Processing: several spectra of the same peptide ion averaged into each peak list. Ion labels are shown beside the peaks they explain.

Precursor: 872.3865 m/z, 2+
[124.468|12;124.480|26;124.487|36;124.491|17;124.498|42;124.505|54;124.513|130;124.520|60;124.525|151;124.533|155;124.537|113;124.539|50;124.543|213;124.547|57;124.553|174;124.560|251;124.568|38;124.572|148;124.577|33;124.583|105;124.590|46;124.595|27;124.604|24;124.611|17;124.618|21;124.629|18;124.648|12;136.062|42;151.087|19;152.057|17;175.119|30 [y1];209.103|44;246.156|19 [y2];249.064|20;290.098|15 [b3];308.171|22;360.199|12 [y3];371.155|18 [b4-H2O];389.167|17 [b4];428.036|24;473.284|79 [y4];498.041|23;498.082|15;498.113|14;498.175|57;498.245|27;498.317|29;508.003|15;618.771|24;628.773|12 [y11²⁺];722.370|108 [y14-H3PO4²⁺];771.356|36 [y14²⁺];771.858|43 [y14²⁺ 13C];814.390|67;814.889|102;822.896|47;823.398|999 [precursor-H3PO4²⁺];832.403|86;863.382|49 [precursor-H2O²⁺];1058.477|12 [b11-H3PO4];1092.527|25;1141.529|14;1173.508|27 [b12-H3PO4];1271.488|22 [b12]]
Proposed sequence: SDSVVNSGS[+79.9663]RSDLNAR (confidence 35%) / SDSVVNSGSRS[+79.9663]DLNAR (confidence 30%) / SDSVVNS[+79.9663]GSRSDLNAR (confidence 30%)
The doubt is over which residue is modified.
Protein match: 2-hydroxy-6-oxononadienedioate/2-hydroxy-6-oxononatrienedioate hydrolase (mhpC, P77044)
Taxon: Escherichia coli

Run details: Taxonomy: Escherichia coli. The fragmentation method was HCD.